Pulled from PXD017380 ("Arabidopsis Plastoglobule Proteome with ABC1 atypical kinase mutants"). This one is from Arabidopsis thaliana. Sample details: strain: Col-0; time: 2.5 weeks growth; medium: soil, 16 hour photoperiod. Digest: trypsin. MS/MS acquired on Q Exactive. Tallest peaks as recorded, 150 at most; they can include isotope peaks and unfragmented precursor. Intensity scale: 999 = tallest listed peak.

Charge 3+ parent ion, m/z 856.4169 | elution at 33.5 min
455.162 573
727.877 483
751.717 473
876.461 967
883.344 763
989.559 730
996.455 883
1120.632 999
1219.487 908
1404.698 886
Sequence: DHSDVSNQLYANYAIGKDVQAMK (prob. 60%)
Precursor neutral mass: 2566.229 Da
Identified fragments:
* 876.461 = y8
* 883.344 = b8
* 989.559 = y9
* 996.455 = b9